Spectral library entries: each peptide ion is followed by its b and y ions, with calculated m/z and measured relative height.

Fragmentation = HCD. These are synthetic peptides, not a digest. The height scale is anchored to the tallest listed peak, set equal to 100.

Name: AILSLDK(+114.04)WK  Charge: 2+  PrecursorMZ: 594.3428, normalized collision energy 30
147.113 <7> y1, 185.128 <56> b2, 298.213 <8> b3, 333.192 <6> y2, 385.245 <5> b4, 445.740 <4> y6++, 502.282 <19> y7++, 575.330 <15> y3, 690.357 <28> y4, 803.441 <38> y5,
890.473 <100> y6, 1003.557 <93> y7

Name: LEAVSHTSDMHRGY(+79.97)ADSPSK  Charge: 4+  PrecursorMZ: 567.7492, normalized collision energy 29
147.113 <2> y1, 234.145 <2> y2, 243.134 <21> b2, 314.171 <2> b3, 319.169 <1> b6++, 331.198 <2> y3, 418.230 <10> y4, 590.242 <9> y15+++, 619.253 <24> y16+++, 646.600 <1> b17+++,
652.275 <12> y17+++, 664.776 <7> y11++, 675.954 <100> y18+++, 718.969 <45> y19+++, 765.806 <10> y13++, 816.330 <16> y14++, 884.859 <5> y15++, 904.345 <2> y8, 928.375 <14> y16++

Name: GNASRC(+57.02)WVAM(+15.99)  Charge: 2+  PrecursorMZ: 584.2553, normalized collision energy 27
166.053 <73> y1, 172.072 <10> b2, 237.090 <94> y2, 243.109 <5> b3, 336.159 <9> y3, 416.680 <3> b7++, 466.214 <3> b8++, 486.242 <4> b5, 498.723 <3> y8++, 501.732 <3> b9++,
522.238 <2> y4, 646.273 <5> b6, 832.352 <25> b7, 838.370 <3> y6, 925.402 <13> y7, 931.420 <100> b8, 996.439 <9> y8, 1002.457 <61> b9

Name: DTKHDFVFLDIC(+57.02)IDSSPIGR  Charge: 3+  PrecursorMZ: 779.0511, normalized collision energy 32
173.092 <2> b3++, 175.119 <6> y1, 232.140 <5> y2, 422.203 <2> b7++, 442.277 <24> y4, 482.236 <9> b4, 495.738 <9> b8++, 502.745 <8> y9++, 529.309 <17> y5, 552.280 <12> b9++,
559.287 <2> y10++, 597.263 <6> b5, 609.793 <64> b10++, 616.341 <53> y6, 666.335 <12> b11++, 731.368 <100> y7, 744.331 <4> b6, 746.350 <7> b12++, 843.400 <24> b7, 844.452 <64> y8,
860.406 <2> b14++, 990.468 <13> b8, 1004.483 <77> y9, 1103.552 <8> b9, 1117.567 <13> y10, 1218.579 <22> b10, 1232.594 <18> y11, 1331.663 <8> b11, 1345.678 <3> y12

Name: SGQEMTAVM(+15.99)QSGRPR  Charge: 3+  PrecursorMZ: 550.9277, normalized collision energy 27
145.061 <12> b2, 273.119 <15> b3, 402.162 <10> b4, 424.214 <7> y7++, 473.748 <15> y8++, 509.267 <25> y9++, 533.202 <1> b5, 559.790 <71> y10++, 625.311 <74> y11++, 689.832 <100> y12++,
705.287 <14> b7, 753.861 <13> y13++, 782.372 <7> y14++

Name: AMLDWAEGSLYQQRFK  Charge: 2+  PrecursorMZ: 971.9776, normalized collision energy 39
147.113 <10> y1, 203.085 <100> b2, 294.181 <9> y2, 316.169 <7> b3, 431.196 <20> b4, 450.282 <16> y3, 578.341 <20> y4, 617.275 <6> b5, 628.325 <5> y10++, 688.312 <5> b6,
706.399 <24> y5, 869.463 <38> y6, 982.547 <21> y7, 1069.579 <19> y8, 1126.600 <86> y9, 1255.643 <63> y10, 1326.680 <56> y11, 1512.759 <24> y12, 1627.786 <11> y13

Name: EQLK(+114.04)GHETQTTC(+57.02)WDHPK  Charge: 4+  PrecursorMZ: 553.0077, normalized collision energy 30
147.113 <14> y1, 191.116 <6> y3++, 244.166 <64> y2, 258.108 <19> b2, 341.669 <8> y5++, 371.193 <2> b3, 381.224 <26> y3, 389.191 <3> b9+++, 421.684 <27> y6++, 472.208 <17> y7++,
496.251 <46> y4, 519.254 <10> b8++, 522.732 <6> y8++, 532.900 <18> y13+++, 583.283 <7> b9++, 613.613 <14> y14+++, 633.807 <5> b10++, 637.285 <7> y10++, 651.307 <28> y15+++, 682.331 <90> y5,
684.331 <9> b11++, 701.806 <7> y11++, 770.336 <3> y12++, 798.847 <11> y13++, 842.361 <100> y6, 919.916 <3> y14++, 943.409 <24> y7, 1044.457 <11> y8